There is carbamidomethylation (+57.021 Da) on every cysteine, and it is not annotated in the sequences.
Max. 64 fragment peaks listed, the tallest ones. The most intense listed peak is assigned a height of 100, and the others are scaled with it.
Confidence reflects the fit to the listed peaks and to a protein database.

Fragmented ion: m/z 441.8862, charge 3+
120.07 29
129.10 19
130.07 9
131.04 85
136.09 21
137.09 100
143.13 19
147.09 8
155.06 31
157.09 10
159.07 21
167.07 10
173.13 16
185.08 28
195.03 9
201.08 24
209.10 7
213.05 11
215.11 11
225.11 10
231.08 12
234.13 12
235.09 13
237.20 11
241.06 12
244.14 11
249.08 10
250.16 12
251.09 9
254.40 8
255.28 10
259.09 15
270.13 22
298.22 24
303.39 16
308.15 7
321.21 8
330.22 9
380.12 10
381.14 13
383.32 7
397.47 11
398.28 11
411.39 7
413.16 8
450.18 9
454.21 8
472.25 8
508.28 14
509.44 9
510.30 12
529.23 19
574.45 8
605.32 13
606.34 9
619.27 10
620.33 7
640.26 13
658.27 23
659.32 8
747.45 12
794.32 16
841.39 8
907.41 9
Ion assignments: 131.04 is a2, 137.09 is y1-18, 155.06 is y1, 159.07 is b2, 209.10 is b4^2, 270.13 is y2, 381.14 is y3-17, 398.28 is y3 or b7^2, 413.16 is y10^3, 454.21 is y7^2, 529.23 is y4, 619.27 is y10^2, 658.27 is y5, 659.32 is y5 isotope, 794.32 is y6, 907.41 is y7
Best hit: SAEELK(+8.01)EMQDK(+8.01)
Chance of being right: 0.99
Monoisotopic mass: 1322.6359 Da
Bonds covered: 8 of 10
Order taken from the database: M8-Q9

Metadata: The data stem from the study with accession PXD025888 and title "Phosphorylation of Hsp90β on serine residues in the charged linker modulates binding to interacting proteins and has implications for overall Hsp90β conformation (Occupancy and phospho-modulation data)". This one is from Homo sapiens. The spectra were recorded on Orbitrap Fusion. MS2 resolution: low (0.5 m/z tolerance).